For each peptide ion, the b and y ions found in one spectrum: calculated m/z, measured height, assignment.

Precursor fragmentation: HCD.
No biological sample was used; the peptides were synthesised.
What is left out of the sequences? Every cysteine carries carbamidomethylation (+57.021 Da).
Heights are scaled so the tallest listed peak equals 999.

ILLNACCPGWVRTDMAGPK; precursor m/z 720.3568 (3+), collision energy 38
147.113(555) [y1] 227.175(999) [b2] 244.166(650) [y2] 301.187(643) [y3]
372.224(103) [y4] 503.265(167) [y5] 657.835(522) [y12(2+)] 737.850(332) [y13(2+)]
817.865(150) [y14(2+)] 853.384(192) [y15(2+)] 910.405(385) [y16(2+)] 966.948(104) [y17(2+)]
1314.662(767) [y12]

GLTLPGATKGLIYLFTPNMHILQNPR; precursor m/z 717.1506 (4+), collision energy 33
171.113(317) [b2] 175.119(85) [y1] 272.160(940) [b3] 385.245(50) [b4]
386.215(137) [y3] 439.254(168) [y7(2+)] 504.774(64) [y8(2+)] 514.273(162) [y4]
561.795(67) [y9(2+)] 610.322(999) [y10(2+)] 627.357(558) [y5] 660.846(378) [y11(2+)]
719.066(23) [y18(3+)] 734.380(259) [y12(2+)] 740.441(445) [y6] 752.749(28) [y19(3+)]
776.428(20) [y20(3+)] 790.922(153) [y13(2+)] 795.435(24) [y21(3+)] 827.463(20) [b23(3+)]
827.786(400) [y22(3+)] 839.499(38) [b9] 865.477(29) [b24(3+)] 865.481(29) [y23(3+)]
872.454(205) [y14(2+)] 877.500(344) [y7] 896.520(48) [b10] 928.996(68) [y15(2+)]
985.538(22) [y16(2+)] 1008.541(124) [y8] 1009.604(135) [b11] 1014.048(76) [y17(2+)]
1063.577(23) [b20(2+)] 1078.096(43) [y18(2+)] 1122.584(98) [y9] 1219.636(705) [y10]
1320.684(135) [y11] 1467.753(100) [y12]

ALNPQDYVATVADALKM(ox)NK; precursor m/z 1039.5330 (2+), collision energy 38
147.113(156) [y1] 185.128(937) [b2] 261.156(448) [y2] 299.171(741) [b3]
396.224(48) [b4] 408.191(948) [y3] 536.286(999) [y4] 589.316(51) [y11(2+)]
649.370(337) [y5] 720.407(729) [y6] 802.373(150) [b7] 835.434(362) [y7]
890.451(78) [y16(2+)] 901.441(74) [b8] 906.471(642) [y8] 1005.540(310) [y9]
1106.587(387) [y10] 1177.625(645) [y11] 1276.693(243) [y12] 1554.783(50) [y14]